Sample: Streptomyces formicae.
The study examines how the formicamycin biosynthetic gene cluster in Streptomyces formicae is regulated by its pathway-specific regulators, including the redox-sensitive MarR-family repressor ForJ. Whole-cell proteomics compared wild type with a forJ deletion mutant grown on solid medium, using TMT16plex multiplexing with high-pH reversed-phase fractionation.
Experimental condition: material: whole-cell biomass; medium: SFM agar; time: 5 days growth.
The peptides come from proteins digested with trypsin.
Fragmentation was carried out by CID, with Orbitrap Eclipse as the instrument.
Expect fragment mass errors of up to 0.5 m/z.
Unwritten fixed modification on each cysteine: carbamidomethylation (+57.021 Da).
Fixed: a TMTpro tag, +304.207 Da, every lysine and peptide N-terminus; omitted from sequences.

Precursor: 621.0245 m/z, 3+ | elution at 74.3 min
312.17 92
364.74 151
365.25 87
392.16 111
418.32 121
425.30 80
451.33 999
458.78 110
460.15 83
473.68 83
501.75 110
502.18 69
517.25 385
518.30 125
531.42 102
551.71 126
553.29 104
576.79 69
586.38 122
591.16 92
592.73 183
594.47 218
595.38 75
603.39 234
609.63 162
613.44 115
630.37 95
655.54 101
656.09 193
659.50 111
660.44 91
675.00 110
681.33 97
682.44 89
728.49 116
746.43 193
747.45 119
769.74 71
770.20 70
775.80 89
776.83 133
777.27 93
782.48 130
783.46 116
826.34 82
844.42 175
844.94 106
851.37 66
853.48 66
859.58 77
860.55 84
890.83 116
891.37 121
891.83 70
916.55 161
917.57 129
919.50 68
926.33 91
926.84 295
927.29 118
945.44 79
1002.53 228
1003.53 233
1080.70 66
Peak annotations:
312.17  y2 +HR
425.30  y3 +L
553.29  y4 +Q
681.33  y5 +Q
782.48  y6 +T
945.44  y7 +Y
1002.53  y8 +G
501.75  y8++
418.32  b1 +I
531.42  b2 +L
659.50  b3 +Q
746.43  b4 +S
859.58  b5 +L
916.55  b6 +G
458.78  b6++
591.16  b8++ +YT
728.49  b4-H2O
747.45  b4 M+1
Peptide candidates:
* ILQSLGYTQQLHR - 0.99
Modifications: only the fixed ones
Calculated monoisotopic mass: 1860.0542 Da
Error: -1.4 ppm
Bonds covered: 11 of 12
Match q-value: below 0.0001
From protein: Amino acid/metabolite permease in hypothetical Actinobacterial gene cluster, BAT1-like (KY5_6453, A0A291QID0)
Position in protein: 23-35
Precursor neutral mass: 1860.052 Da